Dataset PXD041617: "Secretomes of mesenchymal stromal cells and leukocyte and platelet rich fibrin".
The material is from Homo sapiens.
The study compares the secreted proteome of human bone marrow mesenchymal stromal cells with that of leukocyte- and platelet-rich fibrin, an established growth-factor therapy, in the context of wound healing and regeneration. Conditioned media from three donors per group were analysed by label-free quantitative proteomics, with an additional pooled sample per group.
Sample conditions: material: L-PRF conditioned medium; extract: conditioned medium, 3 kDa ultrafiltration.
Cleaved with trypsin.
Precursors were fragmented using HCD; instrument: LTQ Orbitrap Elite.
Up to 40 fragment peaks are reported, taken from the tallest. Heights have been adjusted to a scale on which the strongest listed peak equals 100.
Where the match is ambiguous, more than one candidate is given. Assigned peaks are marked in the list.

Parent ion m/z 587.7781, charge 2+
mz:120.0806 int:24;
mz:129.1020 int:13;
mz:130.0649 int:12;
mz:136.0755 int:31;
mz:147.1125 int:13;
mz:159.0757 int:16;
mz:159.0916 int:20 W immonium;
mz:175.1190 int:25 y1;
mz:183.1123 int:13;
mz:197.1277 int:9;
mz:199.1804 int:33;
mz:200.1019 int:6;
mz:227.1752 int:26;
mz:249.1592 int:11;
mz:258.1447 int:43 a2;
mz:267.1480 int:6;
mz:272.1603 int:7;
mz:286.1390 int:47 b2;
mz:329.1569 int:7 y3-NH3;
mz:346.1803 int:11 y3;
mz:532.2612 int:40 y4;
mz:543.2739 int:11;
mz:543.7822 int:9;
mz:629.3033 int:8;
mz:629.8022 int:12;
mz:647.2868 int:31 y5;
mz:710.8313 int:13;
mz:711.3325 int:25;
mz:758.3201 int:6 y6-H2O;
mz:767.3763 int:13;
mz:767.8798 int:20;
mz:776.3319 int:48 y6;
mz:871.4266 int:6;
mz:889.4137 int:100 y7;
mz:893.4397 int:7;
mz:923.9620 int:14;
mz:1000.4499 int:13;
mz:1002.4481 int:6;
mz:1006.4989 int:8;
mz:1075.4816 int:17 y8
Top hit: VE[Carbamidomethyl]LEDWNGR (fair, 70%) / [Carbamidomethyl]-VELEDWNGR (speculative, 20%)
Protein match: Fibrinogen gamma chain (FGG, P02679)
Precursor neutral mass: 1173.542 Da